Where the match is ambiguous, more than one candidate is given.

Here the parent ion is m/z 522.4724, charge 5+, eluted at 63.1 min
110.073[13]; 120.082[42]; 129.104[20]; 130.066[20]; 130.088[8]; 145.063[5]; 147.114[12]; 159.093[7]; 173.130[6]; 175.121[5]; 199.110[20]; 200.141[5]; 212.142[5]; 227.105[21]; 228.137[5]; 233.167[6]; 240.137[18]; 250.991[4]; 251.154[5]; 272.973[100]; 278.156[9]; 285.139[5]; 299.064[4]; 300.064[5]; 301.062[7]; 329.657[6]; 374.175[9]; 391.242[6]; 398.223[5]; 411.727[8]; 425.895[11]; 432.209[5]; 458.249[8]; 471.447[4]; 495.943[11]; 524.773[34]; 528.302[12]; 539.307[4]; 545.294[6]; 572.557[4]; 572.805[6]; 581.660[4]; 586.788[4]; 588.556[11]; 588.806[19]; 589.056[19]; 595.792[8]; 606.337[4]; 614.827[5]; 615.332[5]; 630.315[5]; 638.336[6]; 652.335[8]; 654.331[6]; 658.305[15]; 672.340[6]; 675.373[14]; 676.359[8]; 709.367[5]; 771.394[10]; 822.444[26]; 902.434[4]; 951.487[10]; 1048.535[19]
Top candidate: GIDIMKTSFPGRGSIPEFFHIMK
Posterior probability: 90%
Mods: none | Precursor mass error: -3.3 ppm | Explained intensity: 40% | Backbone bonds with an ion: 8 of 22 | Taxon: Homo sapiens
Identified fragments: y_1 147.114, y_2 278.156, y_3 391.242, y_4 528.302, y_5 675.373, y_6 822.444, y_6++ 411.727, y_7 951.487, y_8 1048.535, y_8++ 524.773, y_1-H2O 129.104, y_1-NH3 130.088, y_9-NH3++ 572.805, internal PEF 374.175, internal FHI 398.223, internal FFH 432.209, internal FFHI 545.294, internal PEFFH 658.305, internal PEFFHI 771.394, imm. H 110.073, imm. F 120.082

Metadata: Taxonomy: Homo sapiens. Fragmented by HCD.